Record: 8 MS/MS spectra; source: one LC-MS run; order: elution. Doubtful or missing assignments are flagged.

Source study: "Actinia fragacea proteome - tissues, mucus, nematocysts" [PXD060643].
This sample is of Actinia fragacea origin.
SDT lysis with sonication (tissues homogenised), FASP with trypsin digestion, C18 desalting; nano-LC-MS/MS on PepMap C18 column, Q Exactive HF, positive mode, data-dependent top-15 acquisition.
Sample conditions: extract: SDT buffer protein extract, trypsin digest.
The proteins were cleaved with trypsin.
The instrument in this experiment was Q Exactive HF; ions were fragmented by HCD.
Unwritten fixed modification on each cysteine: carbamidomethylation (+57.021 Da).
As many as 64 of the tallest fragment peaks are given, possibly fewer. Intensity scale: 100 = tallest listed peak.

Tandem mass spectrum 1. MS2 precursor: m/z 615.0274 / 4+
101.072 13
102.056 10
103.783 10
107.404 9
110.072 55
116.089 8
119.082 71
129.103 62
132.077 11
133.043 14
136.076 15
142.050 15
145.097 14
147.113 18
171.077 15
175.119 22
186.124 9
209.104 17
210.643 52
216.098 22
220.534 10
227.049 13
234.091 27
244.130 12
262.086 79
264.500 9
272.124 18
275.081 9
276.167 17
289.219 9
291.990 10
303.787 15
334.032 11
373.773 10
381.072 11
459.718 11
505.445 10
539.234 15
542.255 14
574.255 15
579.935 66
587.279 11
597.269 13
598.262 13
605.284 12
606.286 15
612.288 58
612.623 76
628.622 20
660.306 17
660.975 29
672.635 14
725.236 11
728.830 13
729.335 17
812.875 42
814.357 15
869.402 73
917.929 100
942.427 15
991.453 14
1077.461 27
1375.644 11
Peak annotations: none
Shortlist: no confident match

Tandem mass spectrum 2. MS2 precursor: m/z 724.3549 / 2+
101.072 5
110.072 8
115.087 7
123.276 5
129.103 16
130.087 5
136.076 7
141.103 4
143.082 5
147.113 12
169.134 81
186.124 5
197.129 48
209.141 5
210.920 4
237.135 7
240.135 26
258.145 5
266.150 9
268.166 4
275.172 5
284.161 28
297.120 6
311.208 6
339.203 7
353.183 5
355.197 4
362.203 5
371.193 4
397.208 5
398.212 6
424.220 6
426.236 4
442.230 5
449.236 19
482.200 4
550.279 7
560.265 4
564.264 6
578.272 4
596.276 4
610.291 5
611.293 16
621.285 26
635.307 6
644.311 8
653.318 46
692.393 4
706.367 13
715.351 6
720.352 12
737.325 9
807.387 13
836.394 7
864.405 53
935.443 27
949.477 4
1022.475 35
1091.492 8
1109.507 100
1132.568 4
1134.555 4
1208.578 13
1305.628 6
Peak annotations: 101.072 a(1), 129.103 y(1)-H2O, 130.087 y(1)-NH3, 147.113 y(1), 297.120 b(3)-NH3, 482.200 b(5)-NH3, 715.351 parent-H2O++, 737.325 y(7), 836.394 y(8), 949.477 y(9), 1134.555 y(11)
Shortlist:
#1 QGQGQLVTCSGANK [favoured, 80%]
#2 something else [outside chance, 20%]

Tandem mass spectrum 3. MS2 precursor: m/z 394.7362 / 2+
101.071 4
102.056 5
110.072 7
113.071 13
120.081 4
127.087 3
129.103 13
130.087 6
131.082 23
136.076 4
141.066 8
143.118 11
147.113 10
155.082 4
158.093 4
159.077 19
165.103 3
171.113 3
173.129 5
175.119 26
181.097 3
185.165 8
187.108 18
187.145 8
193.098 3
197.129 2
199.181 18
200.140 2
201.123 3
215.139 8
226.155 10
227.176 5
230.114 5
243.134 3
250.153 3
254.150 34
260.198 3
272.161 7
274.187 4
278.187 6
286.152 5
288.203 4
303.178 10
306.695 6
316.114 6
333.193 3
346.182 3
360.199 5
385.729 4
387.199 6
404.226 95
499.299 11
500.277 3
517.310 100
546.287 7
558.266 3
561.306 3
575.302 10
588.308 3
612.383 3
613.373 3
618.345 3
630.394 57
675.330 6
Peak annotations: 101.071 Q immonium, 131.082 a(2), 141.066 b(2)-H2O, 158.093 y(1)-NH3, 159.077 b(2), 173.129 internal SI-CO, 175.119 y(1), 187.145 internal LT-CO, 197.129 internal LT-H2O, 199.181 internal IL-CO, 201.123 internal SI, 215.139 internal LT, 227.176 internal IL, 230.114 internal TQ, 250.153 y(4)-H2O++, 254.150 b(3)-H2O, 272.161 b(3), 286.152 y(2)-NH3, 303.178 y(2), 306.695 y(5)-H2O++, 385.729 parent-H2O++, 387.199 y(3)-NH3, 404.226 y(3), 499.299 y(4)-H2O, 517.310 y(4), 612.383 y(5)-H2O, 613.373 y(5)-NH3, 630.394 y(5)
Shortlist:
#1 ASILTQR [probable, 85%]
#2 something else [outside chance, 15%]
Chemical formula: C33H61N11O11; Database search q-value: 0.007; From protein: Uncharacterized protein LOC116289659 (LOC116289659, A0A6P8HA64); Residues: 178-184; Residues the ladder does not order: A1-S2

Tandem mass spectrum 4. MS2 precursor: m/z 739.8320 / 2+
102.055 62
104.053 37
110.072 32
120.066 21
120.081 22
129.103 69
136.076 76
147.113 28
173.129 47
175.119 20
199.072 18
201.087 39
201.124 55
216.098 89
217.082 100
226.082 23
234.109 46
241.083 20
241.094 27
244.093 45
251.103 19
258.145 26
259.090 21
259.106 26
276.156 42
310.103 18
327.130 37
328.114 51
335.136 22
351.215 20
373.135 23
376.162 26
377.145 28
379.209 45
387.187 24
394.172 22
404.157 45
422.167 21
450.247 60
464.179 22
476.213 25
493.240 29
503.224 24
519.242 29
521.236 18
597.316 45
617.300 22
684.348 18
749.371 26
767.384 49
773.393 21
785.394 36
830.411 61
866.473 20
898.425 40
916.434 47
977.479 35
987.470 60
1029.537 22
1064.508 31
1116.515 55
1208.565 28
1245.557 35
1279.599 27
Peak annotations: none
Shortlist: unidentified

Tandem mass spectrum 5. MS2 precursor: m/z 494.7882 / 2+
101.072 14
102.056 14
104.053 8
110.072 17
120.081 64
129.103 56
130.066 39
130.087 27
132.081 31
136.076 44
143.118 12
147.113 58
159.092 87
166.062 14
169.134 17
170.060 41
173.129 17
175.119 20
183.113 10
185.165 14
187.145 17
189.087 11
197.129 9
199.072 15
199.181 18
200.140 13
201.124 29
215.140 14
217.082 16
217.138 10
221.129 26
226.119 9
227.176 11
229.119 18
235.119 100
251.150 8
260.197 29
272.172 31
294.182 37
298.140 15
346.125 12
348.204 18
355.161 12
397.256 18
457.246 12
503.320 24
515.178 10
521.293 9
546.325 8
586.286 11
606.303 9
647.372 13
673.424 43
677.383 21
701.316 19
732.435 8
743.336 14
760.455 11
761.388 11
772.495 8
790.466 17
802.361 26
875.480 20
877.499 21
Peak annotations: 101.072 Q immonium, 129.103 y(1)-H2O, 130.087 y(1)-NH3, 147.113 y(1), 200.140 y(2)-H2O, 201.124 a(2), 229.119 b(2), 546.325 y(5), 647.372 y(6), 760.455 y(7), 875.480 y(8)
Shortlist:
#1 IDLTSQLAK [probable, 90%]
Chemical formula: C43H77N11O15; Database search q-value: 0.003; From protein: Dolichyl-diphosphooligosaccharide--protein glycosyltransferase subunit 1 (LOC116290634, A0A6P8HEY9); Residues: 39-47; Residues the ladder does not order: S5-A8

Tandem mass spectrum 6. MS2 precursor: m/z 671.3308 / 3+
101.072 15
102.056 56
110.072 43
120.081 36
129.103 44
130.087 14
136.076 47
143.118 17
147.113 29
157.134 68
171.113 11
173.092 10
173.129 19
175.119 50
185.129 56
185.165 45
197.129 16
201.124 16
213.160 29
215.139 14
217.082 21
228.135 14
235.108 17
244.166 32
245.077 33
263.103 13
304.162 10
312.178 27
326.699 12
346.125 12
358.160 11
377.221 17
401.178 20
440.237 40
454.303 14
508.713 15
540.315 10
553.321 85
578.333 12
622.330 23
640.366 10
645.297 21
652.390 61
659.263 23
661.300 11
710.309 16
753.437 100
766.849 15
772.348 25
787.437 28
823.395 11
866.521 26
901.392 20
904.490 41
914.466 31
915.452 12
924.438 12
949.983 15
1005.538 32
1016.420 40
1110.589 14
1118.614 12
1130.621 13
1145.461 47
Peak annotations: none
Shortlist: unidentified

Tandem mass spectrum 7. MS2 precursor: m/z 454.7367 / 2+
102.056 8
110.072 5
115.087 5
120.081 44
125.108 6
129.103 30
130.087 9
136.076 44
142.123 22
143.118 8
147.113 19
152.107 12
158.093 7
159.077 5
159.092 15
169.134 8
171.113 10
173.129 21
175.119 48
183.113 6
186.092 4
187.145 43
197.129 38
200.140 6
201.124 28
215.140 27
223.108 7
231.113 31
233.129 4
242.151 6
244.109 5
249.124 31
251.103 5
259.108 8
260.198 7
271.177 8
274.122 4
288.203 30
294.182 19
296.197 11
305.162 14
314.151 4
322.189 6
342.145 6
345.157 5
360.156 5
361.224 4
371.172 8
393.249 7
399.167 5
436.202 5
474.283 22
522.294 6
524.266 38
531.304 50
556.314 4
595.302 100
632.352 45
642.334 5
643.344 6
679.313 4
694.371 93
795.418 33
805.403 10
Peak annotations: 102.056 a(1), 120.081 F immonium, 158.093 y(1)-NH3, 159.092 W immonium, 175.119 y(1), 249.124 a(2), 259.108 b(2)-H2O, 271.177 y(2)-NH3, 288.203 y(2), 345.157 internal TGW, 360.156 b(3)-H2O, 474.283 y(3), 531.304 y(4), 632.352 y(5)
Shortlist:
#1 EFTGWLR [probable, 95%]
Chemical formula: C43H61N11O11; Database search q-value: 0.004; From protein: Nesprin-1-like (LOC116308019, A0A6P8J3K3); Residues: 4181-4187; Residues the ladder does not order: E1-F2

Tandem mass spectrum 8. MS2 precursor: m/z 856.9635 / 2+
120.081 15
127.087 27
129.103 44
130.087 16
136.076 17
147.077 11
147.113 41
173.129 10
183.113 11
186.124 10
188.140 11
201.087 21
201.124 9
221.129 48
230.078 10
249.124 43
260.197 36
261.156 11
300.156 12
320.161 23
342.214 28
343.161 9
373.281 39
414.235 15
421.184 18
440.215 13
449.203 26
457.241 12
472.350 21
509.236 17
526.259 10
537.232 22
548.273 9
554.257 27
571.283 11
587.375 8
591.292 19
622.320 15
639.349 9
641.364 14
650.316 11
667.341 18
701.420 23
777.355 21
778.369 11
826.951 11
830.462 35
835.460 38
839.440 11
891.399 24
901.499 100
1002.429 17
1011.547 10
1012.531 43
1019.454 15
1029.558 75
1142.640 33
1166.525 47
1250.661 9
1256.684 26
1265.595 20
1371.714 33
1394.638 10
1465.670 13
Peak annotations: none
Shortlist: no reliable match
A peptide near this m/z would explain some peaks: TFAEVFQNGEGLCNK (2+), giving 147.113 y(1), 249.124 b(2), 261.156 y(2), 320.161 b(3), 421.184 y(3), 449.203 b(4), 548.273 b(5), 591.292 y(5), 777.355 y(7), 891.399 y(8), 1019.454 y(9), 1166.525 y(10), 1265.595 y(11), 1394.638 y(12), 1465.670 y(13)